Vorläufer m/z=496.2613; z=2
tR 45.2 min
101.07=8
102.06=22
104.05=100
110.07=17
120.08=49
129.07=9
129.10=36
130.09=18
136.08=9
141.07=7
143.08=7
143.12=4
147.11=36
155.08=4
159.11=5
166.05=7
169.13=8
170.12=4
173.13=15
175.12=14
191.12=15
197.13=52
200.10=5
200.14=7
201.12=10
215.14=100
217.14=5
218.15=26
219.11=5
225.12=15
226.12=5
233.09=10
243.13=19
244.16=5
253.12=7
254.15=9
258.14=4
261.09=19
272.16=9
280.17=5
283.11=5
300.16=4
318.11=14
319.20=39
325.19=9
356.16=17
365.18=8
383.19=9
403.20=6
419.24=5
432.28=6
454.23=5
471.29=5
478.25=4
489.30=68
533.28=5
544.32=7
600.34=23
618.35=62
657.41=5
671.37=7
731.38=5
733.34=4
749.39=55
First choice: ELMEGLTAK
Est. probability: 0.99
Elemental formula: C42H74N10O15S
Theoretical neutral mass: 990.5056 Da
Precursor error: +2.5 ppm
Bonds covered: 7 of 8
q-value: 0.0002
Peak assignments:
y(1)	147.11
y(2)	218.15
y(3)	319.20
y(4)	432.28
y(5)	489.30
y(6)	618.35
y(7)	749.39
b(2)	243.13
y(1)-H2O	129.10
y(1)-NH3	130.09
y(2)-H2O	200.14
y(2)-NH3	201.12
y(5)-H2O	471.29
y(6)-H2O	600.34
y(7)-H2O	731.38
b(2)-H2O	225.12
b(3)-H2O	356.16
a(1)	102.06
a(2)	215.14
int ME-CO	233.09
int GLT-H2O	254.15
int ME	261.09
int GLT	272.16
int MEG	318.11
immonium M	104.05

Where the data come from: This sample is of Drosophila melanogaster origin. Cleaved with trypsin. Fragmentation: HCD; instrument: Q Exactive.